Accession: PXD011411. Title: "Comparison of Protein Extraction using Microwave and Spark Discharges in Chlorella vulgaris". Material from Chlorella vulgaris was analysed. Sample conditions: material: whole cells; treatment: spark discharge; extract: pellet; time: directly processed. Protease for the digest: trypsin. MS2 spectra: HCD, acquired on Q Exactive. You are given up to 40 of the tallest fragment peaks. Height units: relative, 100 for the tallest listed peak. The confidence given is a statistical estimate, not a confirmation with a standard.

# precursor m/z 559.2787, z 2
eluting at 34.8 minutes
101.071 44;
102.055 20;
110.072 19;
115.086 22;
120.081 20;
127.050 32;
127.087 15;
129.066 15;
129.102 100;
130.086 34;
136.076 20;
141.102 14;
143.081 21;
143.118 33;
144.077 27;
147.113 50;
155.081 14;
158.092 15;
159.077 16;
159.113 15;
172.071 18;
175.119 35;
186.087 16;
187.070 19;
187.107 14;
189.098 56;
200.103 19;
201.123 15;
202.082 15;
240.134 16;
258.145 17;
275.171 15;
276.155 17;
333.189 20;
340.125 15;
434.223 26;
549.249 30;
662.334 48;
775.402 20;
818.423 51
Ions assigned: y_1 +K 147.113, y_2 +E 276.155, y_4 +SA 434.223, y_5 +D 549.249, y_6 +L 662.334, y_8 +GV 818.423, b_1 +[Carbamidomethyl]-N 172.071, y_1-H2O 129.102, y_1-NH3 130.086, y_2-H2O 258.145, b_3-NH3 340.125, a_1 144.077, Q immonium 101.071, E immonium 102.055
Proposed peptide: [Carbamidomethyl]-NQGVLDSAEK
Probability: 0.90
Next best: none in contention
Formula: C45H76N14O19
Calculated monoisotopic mass: 1116.5411 Da
Bonds covered: 7 of 9
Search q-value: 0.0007
Protein match: Uncharacterized protein (D9Q98_008588, A0A9D4YUD3)
Residues: 86-95
Taxon: Chlorella vulgaris
Order taken from the database: G3-V4, S7-A8